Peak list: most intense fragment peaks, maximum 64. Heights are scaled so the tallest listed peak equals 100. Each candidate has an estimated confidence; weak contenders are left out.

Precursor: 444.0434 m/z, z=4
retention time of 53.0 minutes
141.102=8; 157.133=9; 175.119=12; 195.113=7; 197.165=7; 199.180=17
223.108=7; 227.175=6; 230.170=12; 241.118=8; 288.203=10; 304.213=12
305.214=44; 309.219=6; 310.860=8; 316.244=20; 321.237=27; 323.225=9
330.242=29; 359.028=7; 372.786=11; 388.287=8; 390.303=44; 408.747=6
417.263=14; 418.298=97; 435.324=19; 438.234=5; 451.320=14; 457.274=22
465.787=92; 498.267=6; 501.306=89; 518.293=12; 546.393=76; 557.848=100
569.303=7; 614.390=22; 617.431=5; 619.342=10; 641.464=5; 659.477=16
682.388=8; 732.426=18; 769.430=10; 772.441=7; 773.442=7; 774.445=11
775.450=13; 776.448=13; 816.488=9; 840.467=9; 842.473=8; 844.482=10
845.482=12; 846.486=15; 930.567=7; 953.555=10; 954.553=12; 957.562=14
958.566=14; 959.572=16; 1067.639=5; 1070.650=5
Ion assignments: 195.11 int(PP) | 199.18 int(II-CO) | 227.18 int(II) | 304.21 y2^2+ | 305.21 whole tag | 310.86 y5^3+ | 321.24 b3-H2O^2+ | 330.24 b3^2+ | 408.75 y4-NH3^2+ | 417.26 y4^2+ | 451.32 y1 | 457.27 y5-NH3^2+ | 465.79 y5^2+ | 501.31 y6^2+ | 546.39 b2 | 557.85 y7^2+ | 614.39 y8^2+ | 641.46 b3-H2O | 659.48 b3 | 816.49 y4-NH3 | 930.57 y5
ID: IK[TMTpro]IIAPPERK[TMTpro]
Match confidence: 0.99
Molecular formula: C70[13C]14H147N17[15N]4O19
Theoretical neutral mass: 1772.1533 Da
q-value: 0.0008
Measured neutral mass: 1772.144 Da

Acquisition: The sample was prepared from Homo sapiens. The protease used was trypsin. Instrument: Orbitrap Exploris 480 (fragmentation by HCD).